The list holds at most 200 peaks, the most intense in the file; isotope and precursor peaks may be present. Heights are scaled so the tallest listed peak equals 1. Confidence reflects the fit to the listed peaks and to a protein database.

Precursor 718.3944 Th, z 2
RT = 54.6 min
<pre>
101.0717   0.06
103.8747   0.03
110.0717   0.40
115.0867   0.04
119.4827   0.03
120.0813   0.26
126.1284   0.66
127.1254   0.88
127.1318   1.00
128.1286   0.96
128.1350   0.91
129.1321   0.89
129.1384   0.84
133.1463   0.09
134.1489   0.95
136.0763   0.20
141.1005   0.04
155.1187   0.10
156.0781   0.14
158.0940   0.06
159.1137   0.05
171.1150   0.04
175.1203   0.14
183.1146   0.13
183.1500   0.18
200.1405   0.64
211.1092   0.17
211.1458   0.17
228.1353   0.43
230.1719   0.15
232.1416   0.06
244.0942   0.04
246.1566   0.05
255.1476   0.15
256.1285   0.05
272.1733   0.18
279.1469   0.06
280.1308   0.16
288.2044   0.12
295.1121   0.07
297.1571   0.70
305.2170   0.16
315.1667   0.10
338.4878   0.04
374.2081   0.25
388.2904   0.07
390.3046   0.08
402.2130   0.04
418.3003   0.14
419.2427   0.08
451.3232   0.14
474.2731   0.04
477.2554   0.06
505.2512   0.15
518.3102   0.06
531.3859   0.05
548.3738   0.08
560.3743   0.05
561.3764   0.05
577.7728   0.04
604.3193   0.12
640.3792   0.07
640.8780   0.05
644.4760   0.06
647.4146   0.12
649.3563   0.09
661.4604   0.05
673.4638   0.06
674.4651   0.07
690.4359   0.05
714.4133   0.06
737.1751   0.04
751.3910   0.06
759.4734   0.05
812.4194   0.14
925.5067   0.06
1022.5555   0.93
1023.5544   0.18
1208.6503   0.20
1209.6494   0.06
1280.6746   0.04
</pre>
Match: NLSVPLYMVFPR
Match probability: 99%
Modified residues: none
Calculated monoisotopic mass: 1434.7693 Da
Matched intensity: 33%
Cleavages seen: 10 of 11
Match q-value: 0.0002
Protein match: Vacuolar protein sorting-associated protein 26C (Vps26c, O35075)
Residues: 245-256
Organism: Mus musculus
Neutral mass: 1434.774 Da
Order taken from the database: N1-L2
Interpreted peaks: 120.0813: Imm-F | 136.0763: Imm-Y | 158.0940: y1-17 | 175.1203: y1 | 200.1405: a2 | 211.1092: b2-17 | 228.1353: b2 | 255.1476: y2-17 | 272.1733: y2 | 297.1571: b3-18 | 315.1667: b3 | 374.2081: internal-PLY | 402.2130: y3-17 | 419.2427: y3 | 505.2512: internal-PLYM | 518.3102: y4 | 604.3193: internal-PLYMV | 649.3563: y5 | 751.3910: internal-PLYMVF | 812.4194: y6 | 925.5067: y7 | 1022.5555: y8 | 1023.5544: y8 13C | 1208.6503: y10 | 1209.6494: y10 13C

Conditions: The sample comes from Mus musculus. Recorded for this sample: material: medial prefrontal cortex. Proteins were proteolysed with trypsin. The data come from Orbitrap Fusion Lumos.